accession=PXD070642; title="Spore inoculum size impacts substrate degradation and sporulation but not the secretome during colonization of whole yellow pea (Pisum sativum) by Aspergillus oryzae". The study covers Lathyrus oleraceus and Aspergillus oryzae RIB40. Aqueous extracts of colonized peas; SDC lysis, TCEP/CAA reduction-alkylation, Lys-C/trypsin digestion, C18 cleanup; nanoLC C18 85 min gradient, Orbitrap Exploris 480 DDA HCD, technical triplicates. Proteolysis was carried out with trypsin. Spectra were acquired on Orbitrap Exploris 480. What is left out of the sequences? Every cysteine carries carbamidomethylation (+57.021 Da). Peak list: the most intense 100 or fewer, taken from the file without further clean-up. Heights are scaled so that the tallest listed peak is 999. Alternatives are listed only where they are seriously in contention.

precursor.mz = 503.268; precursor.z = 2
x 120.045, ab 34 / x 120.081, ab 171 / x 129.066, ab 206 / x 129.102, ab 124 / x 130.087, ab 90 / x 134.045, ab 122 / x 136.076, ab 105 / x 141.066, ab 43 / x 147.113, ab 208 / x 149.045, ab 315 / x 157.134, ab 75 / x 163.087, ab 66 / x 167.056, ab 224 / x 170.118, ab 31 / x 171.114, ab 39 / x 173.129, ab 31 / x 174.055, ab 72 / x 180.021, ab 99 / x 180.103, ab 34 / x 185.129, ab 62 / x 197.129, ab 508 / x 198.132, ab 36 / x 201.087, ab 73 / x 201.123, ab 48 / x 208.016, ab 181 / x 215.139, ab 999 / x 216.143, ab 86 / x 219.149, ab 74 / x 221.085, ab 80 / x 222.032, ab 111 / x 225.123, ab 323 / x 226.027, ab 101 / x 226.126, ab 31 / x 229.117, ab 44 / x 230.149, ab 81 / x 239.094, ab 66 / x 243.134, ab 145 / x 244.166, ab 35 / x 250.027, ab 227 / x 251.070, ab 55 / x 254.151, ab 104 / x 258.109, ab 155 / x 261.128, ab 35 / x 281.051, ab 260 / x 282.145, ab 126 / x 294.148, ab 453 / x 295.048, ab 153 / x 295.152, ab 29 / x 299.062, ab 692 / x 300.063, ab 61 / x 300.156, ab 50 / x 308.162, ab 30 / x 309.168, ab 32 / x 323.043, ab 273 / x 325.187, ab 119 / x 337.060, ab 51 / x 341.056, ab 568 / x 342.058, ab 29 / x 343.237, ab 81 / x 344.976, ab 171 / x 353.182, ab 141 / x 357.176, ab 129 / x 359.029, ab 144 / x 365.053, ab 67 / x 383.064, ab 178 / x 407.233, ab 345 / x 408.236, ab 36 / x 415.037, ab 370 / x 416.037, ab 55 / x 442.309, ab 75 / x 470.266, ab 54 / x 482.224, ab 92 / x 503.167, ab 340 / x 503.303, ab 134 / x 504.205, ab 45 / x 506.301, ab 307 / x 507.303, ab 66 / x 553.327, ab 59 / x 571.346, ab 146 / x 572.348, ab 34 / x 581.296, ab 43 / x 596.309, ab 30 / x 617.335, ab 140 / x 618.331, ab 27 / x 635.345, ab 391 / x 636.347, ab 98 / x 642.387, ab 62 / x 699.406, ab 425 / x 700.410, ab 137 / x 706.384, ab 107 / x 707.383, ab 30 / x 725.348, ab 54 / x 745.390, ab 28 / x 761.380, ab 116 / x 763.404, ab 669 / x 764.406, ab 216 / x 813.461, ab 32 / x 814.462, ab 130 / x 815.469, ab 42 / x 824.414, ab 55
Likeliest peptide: ELGAEVIM(ox)K (confident)
Theoretical neutral mass: 1004.5212 Da | Matched intensity: 46% | Backbone bonds with an ion: 7 of 8 | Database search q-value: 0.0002 | Source protein: DNA, SC111 (AO090701000749, Q2U7Q2) | Taxon: Aspergillus oryzae | Order taken from the database: E1-L2
Ions assigned:
147.113	y1
294.148	y2
407.233	y3
506.301	y4
635.345	y5
706.384	y6
763.404	y7
243.134	b2
300.156	b3
129.102	y1-H2O
130.087	y1-NH3
230.149	y2-CH4SO
343.237	y3-CH4SO
571.346	y5-CH4SO
617.335	y5-H2O
309.168	y5-H2O 2+
642.387	y6-CH4SO
699.406	y7-CH4SO
745.390	y7-H2O
225.123	b2-H2O
282.145	b3-H2O
353.182	b4-H2O
482.224	b5-H2O
581.296	b6-H2O
215.139	a2
258.109	int GAE
357.176	int GAEV
216.143	a2 13C
226.126	b2-H2O 13C
295.152	y2 13C
408.236	y3 13C
507.303	y4 13C
572.348	y5-CH4SO 13C
636.347	y5 13C
700.410	y7-CH4SO 13C
707.383	y6 13C
764.406	y7 13C